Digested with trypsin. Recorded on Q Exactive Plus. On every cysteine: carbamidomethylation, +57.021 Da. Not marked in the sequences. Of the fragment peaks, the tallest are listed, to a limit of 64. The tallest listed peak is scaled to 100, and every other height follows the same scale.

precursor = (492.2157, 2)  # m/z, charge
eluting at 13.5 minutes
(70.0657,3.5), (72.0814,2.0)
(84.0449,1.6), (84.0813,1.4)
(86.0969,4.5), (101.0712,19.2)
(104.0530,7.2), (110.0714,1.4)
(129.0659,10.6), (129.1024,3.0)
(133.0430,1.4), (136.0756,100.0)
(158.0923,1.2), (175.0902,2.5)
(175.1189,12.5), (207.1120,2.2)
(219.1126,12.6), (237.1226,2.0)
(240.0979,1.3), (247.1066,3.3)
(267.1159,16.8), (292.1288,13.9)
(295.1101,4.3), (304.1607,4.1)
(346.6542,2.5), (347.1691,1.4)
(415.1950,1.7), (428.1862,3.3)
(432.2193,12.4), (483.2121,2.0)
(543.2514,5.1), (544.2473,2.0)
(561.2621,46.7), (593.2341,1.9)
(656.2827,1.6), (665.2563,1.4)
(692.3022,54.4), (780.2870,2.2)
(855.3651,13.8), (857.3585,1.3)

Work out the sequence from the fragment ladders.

Precursor neutral mass is 982.417 Da (m/z 492.2157, charge state 2+).

Take water plus a proton (19.018) as the start and read the y series from the C-terminus:
y1 175.1189: +156.1011 = R
y2 304.1607: +129.0418 = E
y3 432.2193: +128.0586 = Q
y4 561.2621: +129.0428 = E
y5 692.3022: +131.0401 = M
y6 855.3651: +163.0629 = Y
Subtracting the last y ion from MH+: 128.06 = a gap, perhaps Q, or A + G

Series: b; read from: N-terminus; start: a proton (1.007):
b(n) 129.0659: +128.0586 = a gap, perhaps Q, or A + G
b(n) 292.1288: +163.0629 = Y

Together the steps give {128.0586}YMEQER, with each open stretch written as its mass.

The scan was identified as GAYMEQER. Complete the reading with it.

128.0586 = GA (calculated 128.059)
Total: 982.418 Da calculated, 982.417 Da from the precursor.

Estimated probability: 0.99
Labelled peaks: 136.0756 = immonium Y; 692.3022 = y5; 561.2621 = y4; 101.0712 = a2; 267.1159 = internal-YM-CO; 292.1288 = b3; 855.3651 = y6; 175.1189 = y1; 432.2193 = y3; 129.0659 = b2; 104.0530 = immonium M; 543.2514 = y4-H2O; 295.1101 = internal-YM; 304.1607 = y2; 428.1862 = y6 2+; 346.6542 = y5 2+; 483.2121 = precursor-H2O 2+; 415.1950 = y3-NH3; 84.0449 = immonium E-H2O; 158.0923 = y1-NH3